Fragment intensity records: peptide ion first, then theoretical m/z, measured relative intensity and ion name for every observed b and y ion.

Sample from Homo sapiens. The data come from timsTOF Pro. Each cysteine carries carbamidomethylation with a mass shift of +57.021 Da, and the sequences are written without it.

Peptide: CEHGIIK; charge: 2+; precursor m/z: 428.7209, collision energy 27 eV
427.14:27 b3,430.30:50 y4,484.16:100 b4,567.36:61 y5,597.24:25 b5
696.40:39 y6,710.33:29 b6

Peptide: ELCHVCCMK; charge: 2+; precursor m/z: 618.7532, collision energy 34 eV
243.13:100 b2,438.18:49 y3,540.22:57 b4,598.21:62 y4,639.29:33 b5
697.28:57 y5,799.32:62 b6,834.34:67 y6,959.35:9 b7,994.37:51 y7
1090.39:72 b8

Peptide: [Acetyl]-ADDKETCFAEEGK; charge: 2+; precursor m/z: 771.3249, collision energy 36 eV
333.18:86 y3,462.22:100 y4,472.20:40 b4,533.26:31 y5,601.25:71 b5
680.33:60 y6,702.29:58 b6,840.36:66 y7,862.32:21 b7,941.40:51 y8
1009.39:20 b8,1070.45:74 y9,1080.43:97 b9,1198.54:32 y10,1209.47:29 b10
1313.57:16 y11,1395.54:45 b12

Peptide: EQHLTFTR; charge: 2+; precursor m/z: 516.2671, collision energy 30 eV
395.17:44 b3,423.24:40 y3,524.28:24 y4,637.37:42 y5,756.37:18 b6
774.43:100 y6

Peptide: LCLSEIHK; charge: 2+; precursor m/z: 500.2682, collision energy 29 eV
274.12:56 b2,397.26:100 y3,474.24:98 b4,613.33:70 y5,726.41:44 y6
886.45:54 y7

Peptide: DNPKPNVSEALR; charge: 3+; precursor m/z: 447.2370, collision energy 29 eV
244.65:30 y4 2+,288.20:19 y2,359.24:27 y3,455.22:15 b4,488.28:15 y4
507.29:36 y9 2+,552.28:14 b5,555.82:30 y10 2+,575.31:100 y5,666.32:17 b6
674.38:21 y6,765.39:6 b7,788.43:20 y7,885.48:29 y8

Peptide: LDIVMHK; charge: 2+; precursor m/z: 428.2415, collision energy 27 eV
284.17:42 y2,415.21:75 y3,514.28:70 y4,627.36:49 y5,742.39:100 y6

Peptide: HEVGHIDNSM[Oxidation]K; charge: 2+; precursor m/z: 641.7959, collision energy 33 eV
366.18:77 b3,381.18:87 y3,423.20:95 b4,560.26:23 b5,673.34:68 b6
723.33:62 y6,902.41:64 b8,917.41:100 y8,1136.48:79 b10

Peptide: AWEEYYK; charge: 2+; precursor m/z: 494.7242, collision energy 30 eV
258.12:67 b2,310.18:49 y2,387.17:59 b3,473.24:56 y3,602.28:79 y4
731.32:100 y5,917.40:48 y6

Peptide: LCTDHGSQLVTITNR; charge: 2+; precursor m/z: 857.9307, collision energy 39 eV
503.29:52 y4,604.34:67 y5,684.28:69 b6,703.41:100 y6,944.55:45 y8
1088.61:100 y10,1225.66:52 y11,1441.74:59 y13

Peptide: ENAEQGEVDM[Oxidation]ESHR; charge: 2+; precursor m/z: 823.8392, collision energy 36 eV
315.13:100 b3,528.25:36 y4,572.23:25 b5,629.25:58 b6,675.29:28 y5
758.30:46 b7,790.31:52 y6,857.36:42 b8,889.38:52 y7,972.39:59 b9
1075.45:13 y9,1203.51:30 y10,1332.55:31 y11

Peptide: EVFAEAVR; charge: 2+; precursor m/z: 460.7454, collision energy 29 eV
274.19:35 y2,345.22:35 y3,376.19:36 b3,474.27:83 y4,545.30:100 y5
692.37:68 y6,791.44:19 y7

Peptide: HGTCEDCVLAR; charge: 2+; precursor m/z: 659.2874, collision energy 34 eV
618.34:61 y5,862.41:80 y7,1022.44:100 y8,1123.49:64 y9,1180.51:95 y10

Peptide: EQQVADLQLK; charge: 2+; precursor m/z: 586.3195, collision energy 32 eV
258.11:66 b2,388.26:38 y3,501.34:44 y4,616.37:100 y5,687.40:51 y6
786.47:49 y7,914.53:34 y8